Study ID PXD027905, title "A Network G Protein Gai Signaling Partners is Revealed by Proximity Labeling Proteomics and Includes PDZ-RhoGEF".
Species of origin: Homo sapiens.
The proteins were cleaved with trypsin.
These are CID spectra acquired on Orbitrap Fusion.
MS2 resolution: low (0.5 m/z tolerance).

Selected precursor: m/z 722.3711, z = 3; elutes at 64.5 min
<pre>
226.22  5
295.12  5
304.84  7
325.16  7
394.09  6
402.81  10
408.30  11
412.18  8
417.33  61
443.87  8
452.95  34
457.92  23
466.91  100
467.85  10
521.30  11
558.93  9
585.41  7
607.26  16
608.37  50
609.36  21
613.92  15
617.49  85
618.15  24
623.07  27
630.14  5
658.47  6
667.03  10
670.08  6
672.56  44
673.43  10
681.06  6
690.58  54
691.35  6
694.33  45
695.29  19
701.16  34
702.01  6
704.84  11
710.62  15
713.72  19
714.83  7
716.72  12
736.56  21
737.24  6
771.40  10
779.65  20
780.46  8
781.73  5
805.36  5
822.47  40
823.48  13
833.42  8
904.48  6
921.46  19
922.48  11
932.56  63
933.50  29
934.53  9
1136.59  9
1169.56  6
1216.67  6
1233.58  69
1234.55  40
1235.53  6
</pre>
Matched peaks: y5 at 607.26 | y6 +S at 694.33 | y7 +Q at 822.47 | y8 +V at 921.46 | y10 +SQ at 1136.59 | y11 +P at 1233.58 | y11 2+ at 617.49 | y12 2+ +V at 667.03 | y14 2+ +PQ at 779.65 | b3 +[+229.1629]-GPH at 521.30 | b4 +S at 608.37 | b6 +PQ at 833.42 | b6 2+ at 417.33 | b7 +V at 932.56 | b7 2+ at 466.91 | b9 2+ +PS at 558.93 | b10 2+ +Q at 623.07 | b11 2+ +V at 672.56 | b12 2+ +Q at 736.56 | y7-NH3 at 805.36 | b10-H2O 2+ at 613.92 | parent-H2O 3+ at 716.72 | b4 13C at 609.36 | y6 13C at 695.29 | y7 13C at 823.48 | y8 13C at 922.48 | b7 13C at 933.50 | y11 13C at 1234.55
Best candidate: [+229.1629]-GPHSPQVPSQVQSPM[+15.9949]TSR
Confidence: confident
Molecular formula: C88[13C]4H150N27[15N]O30S
Calculated mass: 2164.0898 Da
Explained intensity: 68%
Cleavages seen: 10 of 17